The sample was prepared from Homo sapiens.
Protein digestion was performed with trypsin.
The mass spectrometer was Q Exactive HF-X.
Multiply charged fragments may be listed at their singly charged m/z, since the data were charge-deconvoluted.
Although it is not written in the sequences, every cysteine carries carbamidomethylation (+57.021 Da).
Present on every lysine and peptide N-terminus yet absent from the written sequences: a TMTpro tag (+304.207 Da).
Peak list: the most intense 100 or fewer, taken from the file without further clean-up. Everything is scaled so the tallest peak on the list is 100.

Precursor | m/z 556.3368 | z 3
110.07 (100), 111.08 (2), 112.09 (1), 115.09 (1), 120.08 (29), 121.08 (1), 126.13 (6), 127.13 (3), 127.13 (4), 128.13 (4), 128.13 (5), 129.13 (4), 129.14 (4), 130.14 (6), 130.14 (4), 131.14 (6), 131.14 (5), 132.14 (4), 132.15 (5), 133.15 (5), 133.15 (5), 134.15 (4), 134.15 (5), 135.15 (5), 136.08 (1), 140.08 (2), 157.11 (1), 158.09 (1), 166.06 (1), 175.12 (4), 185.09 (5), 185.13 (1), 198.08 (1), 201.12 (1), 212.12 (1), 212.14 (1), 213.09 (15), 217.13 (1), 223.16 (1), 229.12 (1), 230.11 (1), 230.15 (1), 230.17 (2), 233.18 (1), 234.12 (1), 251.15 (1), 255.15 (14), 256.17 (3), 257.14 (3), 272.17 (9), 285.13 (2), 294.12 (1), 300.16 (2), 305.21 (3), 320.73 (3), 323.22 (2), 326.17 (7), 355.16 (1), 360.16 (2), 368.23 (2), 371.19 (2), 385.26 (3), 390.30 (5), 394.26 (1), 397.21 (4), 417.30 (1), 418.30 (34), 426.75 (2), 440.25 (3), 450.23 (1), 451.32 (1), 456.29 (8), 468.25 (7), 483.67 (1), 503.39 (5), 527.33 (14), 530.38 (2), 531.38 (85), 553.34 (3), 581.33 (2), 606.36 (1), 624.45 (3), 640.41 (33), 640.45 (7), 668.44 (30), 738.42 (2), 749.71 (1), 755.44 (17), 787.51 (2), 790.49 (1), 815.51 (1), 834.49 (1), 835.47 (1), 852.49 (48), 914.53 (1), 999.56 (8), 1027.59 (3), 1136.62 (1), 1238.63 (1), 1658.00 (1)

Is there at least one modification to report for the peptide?
Nope.

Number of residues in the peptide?
12 residues in total.

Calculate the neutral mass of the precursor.
1665.989 Da = 3 × (m/z − 1.00728).

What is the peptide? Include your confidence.
LLHFPDLAALPR
Estimated confidence: very high, 99%
Next best: none close

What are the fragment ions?
H immonium (110.07), H immonium 13C (111.08), R-17 immonium (112.09), F immonium (120.08), F immonium 13C (121.08), reporter (126.13), reporter (127.13), reporter (127.13), reporter (128.13), reporter (128.13), reporter (129.13), reporter (129.14), reporter (130.14), reporter (130.14), reporter (131.14), reporter (131.14), reporter (132.14), reporter (132.15), reporter (133.15), reporter (133.15), reporter (134.15), reporter (134.15), reporter (135.15), y1-18 (157.11), y1-17 (158.09), y1 (175.12), int. PD-28 (185.09), int. LA (185.13), int. DL-28 (201.12), int. PD (213.09), int. LH-28 (223.16), int. DL (229.12), int. LH (251.15), y2-17 (255.15), int. LAA (256.17), int. HF-28 (257.14), y2 (272.17), int. HF (285.13), int. DLA (300.16), tag ion (305.21), int. PDL (326.17), int. FPD (360.16), y3-17 (368.23), int. DLAA (371.19), y3 (385.26), a1 (390.30), int. PDLA (397.21), b1 (418.30), y8^2+ (426.75), y4 (456.29), int. PDLAA (468.25), a2 (503.39), y5 (527.33), b2 (531.38), int. PDLAAL (581.33), b8^2+ (606.36), y6 (640.41), a3 (640.45), b3 (668.44), y7-17 (738.42), y7 (755.44), a4 (787.51), b4 (815.51), y8-18 (834.49), y8-17 (835.47), y8 (852.49), y9 (999.56), b6 (1027.59), y10 (1136.62)

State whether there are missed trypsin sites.
No, none.

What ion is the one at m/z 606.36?
Peak m/z 606.36 -> b8^2+: the first 8 residues (LLHFPDLA), charge 2+.

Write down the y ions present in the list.
y1, y2, y3, y4, y5, y6, y7, y8, y9 and y10.